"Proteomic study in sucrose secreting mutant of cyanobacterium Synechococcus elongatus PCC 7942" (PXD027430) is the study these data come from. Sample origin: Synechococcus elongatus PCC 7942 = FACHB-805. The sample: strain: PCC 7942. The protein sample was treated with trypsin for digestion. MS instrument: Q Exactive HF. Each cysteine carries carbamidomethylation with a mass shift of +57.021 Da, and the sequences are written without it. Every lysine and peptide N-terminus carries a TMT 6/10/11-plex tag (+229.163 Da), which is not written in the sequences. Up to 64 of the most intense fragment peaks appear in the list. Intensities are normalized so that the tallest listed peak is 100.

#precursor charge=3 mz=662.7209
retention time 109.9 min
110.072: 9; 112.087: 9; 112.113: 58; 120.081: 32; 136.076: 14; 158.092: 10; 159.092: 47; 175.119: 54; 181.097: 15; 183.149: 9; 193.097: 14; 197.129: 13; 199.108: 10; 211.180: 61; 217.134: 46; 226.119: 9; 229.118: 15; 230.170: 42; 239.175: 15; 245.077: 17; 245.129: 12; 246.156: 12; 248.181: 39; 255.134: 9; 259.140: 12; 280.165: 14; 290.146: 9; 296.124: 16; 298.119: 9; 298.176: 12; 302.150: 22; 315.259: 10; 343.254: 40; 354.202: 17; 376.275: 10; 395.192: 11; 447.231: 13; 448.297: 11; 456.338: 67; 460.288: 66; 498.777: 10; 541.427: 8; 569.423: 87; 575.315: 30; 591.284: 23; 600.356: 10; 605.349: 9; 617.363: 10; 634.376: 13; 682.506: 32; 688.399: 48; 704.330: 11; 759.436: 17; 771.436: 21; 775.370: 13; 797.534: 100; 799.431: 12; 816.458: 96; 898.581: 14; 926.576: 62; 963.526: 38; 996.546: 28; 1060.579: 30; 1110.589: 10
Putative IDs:
1) LLLLDEPFGALDALTR - 0.99
Theoretical neutral mass: 1985.1400 Da; Share of listed intensity explained: 63%; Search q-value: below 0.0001; Order not shown by the fragments: A13-T15
Fragment matches:
110.072: 9 = none; 112.087: 9 = imm R-NH3; 112.113: 58 = none; 120.081: 32 = imm F; 136.076: 14 = none; 158.092: 10 = y1-NH3; 159.092: 47 = none; 175.119: 54 = y1; 181.097: 15 = none; 183.149: 9 = none; 193.097: 14 = none; 197.129: 13 = none; 199.108: 10 = none; 211.180: 61 = none; 217.134: 46 = int. PF-CO; 226.119: 9 = none; 229.118: 15 = int. LD; 230.170: 42 = intact tag; 239.175: 15 = none; 245.077: 17 = int. DE; 245.129: 12 = int. PF; 246.156: 12 = none; 248.181: 39 = none; 255.134: 9 = none; 259.140: 12 = y2-NH3; 280.165: 14 = none; 290.146: 9 = none; 296.124: 16 = none; 298.119: 9 = none; 298.176: 12 = none; 302.150: 22 = int. PFG; 315.259: 10 = a1; 343.254: 40 = b1; 354.202: 17 = none; 376.275: 10 = none; 395.192: 11 = none; 447.231: 13 = none; 448.297: 11 = none; 456.338: 67 = b2; 460.288: 66 = y4; 498.777: 10 = none; 541.427: 8 = a3; 569.423: 87 = b3; 575.315: 30 = y5; 591.284: 23 = none; 600.356: 10 = none; 605.349: 9 = none; 617.363: 10 = none; 634.376: 13 = none; 682.506: 32 = b4; 688.399: 48 = y6; 704.330: 11 = none; 759.436: 17 = y7; 771.436: 21 = none; 775.370: 13 = none; 797.534: 100 = b5; 799.431: 12 = y8-NH3; 816.458: 96 = y8; 898.581: 14 = a6; 926.576: 62 = b6; 963.526: 38 = y9; 996.546: 28 = none; 1060.579: 30 = y10; 1110.589: 10 = none